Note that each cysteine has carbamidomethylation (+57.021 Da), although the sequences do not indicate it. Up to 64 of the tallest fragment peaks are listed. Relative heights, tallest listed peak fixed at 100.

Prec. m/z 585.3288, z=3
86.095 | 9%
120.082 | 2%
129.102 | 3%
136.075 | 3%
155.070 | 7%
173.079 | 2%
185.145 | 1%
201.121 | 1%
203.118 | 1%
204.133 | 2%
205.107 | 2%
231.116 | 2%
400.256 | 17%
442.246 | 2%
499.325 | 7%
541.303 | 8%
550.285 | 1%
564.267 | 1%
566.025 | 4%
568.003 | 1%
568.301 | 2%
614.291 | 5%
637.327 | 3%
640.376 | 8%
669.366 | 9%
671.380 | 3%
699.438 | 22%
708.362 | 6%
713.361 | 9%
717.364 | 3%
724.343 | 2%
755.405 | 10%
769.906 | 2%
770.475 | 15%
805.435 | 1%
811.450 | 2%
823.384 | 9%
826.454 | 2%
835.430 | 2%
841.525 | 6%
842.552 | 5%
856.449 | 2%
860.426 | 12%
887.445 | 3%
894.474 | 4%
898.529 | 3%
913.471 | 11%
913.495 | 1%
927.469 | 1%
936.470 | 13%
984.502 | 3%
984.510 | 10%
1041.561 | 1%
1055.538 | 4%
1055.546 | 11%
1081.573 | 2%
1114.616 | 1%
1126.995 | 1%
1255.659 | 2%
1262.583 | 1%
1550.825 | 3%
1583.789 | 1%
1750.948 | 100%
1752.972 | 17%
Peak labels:
86.095 Imm-L/I
129.102 y1-H2O
204.133 y2
400.256 y4
442.246 b4
499.325 y5
541.303 b5
640.376 b6
669.366 b14-NH3++
699.438 y7
755.405 b7
770.475 y8
841.525 y9
856.449 b8
898.529 y10
913.471 b9
984.510 b10
1055.546 b11
1114.616 y12
1255.659 b13
1550.825 b16
Putative peptide: RGLDVVDTGAAISVPVGK
Match confidence: 99%
Modifications: none | Formula: C76H132N22O25 | Calculated mass: 1752.9734 Da | Intensity explained: 39% | Protein: ATP synthase subunit beta (atpD, C3K1E6) | Location: 63-80 | Measured neutral mass: 1752.965 Da

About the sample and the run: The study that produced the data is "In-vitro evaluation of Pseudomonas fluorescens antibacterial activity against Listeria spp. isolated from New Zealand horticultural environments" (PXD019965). Sample source (organism): Pseudomonas fluorescens. Conditions of this sample: material: cells; medium: BHI broth; time: 24 h growth; extract: whole-cell lysate, tryptic digest. Digestion protease: trypsin. Tandem mass spectra were obtained on TripleTOF 6600.